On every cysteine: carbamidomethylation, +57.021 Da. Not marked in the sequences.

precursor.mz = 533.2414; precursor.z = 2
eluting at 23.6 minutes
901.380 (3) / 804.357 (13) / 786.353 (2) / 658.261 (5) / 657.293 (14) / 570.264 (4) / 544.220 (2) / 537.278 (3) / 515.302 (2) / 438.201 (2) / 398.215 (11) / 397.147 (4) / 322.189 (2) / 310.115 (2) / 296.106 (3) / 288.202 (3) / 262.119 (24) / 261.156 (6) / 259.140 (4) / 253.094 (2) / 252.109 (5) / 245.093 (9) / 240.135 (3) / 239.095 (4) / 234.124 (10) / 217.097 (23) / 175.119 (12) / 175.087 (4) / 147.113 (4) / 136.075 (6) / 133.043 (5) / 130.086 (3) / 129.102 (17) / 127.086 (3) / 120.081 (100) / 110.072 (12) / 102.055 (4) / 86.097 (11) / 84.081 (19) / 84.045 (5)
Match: FNFSGDHNK - near certain
Modifications: none; Calculated mass: 1064.4676 Da; Share of listed intensity explained: 71%; Backbone bonds with an ion: 6 of 8; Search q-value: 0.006; Order not shown by the fragments: F1-N2, G5-D6
Marked peaks:
mz,ion
84.08,K-NH3 immonium
110.07,H immonium
120.08,F immonium
129.10,y1-H2O
130.09,y1-NH3
147.11,y1
234.12,a2
245.09,b2-NH3
252.11,HN internal
253.09,DH internal
261.16,y2
262.12,b2
310.12,GDH internal
397.15,SGDH internal
398.22,y3
570.26,y5
657.29,y6
786.35,y7-H2O
804.36,y7
901.38,y8-NH3

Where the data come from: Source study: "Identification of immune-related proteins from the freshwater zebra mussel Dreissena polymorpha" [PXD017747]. Taxonomy: Dreissena polymorpha. The digesting enzyme was trypsin. Analysis was carried out on Q Exactive HF.